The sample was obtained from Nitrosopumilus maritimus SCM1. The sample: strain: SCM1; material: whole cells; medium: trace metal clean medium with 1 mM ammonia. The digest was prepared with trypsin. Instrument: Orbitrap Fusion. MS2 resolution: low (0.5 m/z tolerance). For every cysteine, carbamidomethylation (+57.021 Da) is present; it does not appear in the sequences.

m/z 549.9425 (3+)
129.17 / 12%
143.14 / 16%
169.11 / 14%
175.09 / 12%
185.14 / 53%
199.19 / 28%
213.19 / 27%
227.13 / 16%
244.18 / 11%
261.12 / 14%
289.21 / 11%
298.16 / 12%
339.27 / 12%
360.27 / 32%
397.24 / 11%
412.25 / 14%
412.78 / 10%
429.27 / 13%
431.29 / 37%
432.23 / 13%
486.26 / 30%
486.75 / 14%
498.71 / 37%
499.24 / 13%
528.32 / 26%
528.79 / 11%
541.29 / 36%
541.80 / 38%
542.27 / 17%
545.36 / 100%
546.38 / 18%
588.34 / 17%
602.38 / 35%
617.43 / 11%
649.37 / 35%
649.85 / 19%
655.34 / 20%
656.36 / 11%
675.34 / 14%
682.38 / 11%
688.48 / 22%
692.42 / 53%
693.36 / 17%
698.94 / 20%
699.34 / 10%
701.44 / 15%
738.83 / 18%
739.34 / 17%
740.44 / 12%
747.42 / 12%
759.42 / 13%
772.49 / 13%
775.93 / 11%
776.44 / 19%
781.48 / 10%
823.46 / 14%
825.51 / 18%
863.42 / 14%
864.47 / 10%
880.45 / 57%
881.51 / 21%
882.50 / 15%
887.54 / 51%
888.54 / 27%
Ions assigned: {"y1": 175.09, "a2": 199.19, "b2": 227.13, "y2": 289.21, "y3": 360.27, "y7^2": 412.25, "y4": 431.29, "y4+i": 432.23, "y5-17": 528.32, "y5": 545.36, "y5+i": 546.38, "b6": 655.34, "b6+i": 656.36, "y6-17": 675.34, "y6": 692.42, "y6+i": 693.36, "y7": 823.46, "b8": 825.51, "y8": 880.45, "y8+i": 881.51}
Match: IIGPNCIGMFNAANR
Certainty: very strong, 99%
Elemental formula: C70H114N22O20S2
Theoretical neutral mass: 1646.8021 Da
Mass error: +2.2 ppm
Share of listed intensity explained: 39%
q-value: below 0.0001
From protein: 3-hydroxypropionate--CoA ligase [ADP-forming] (Nmar_1309, A9A2G6)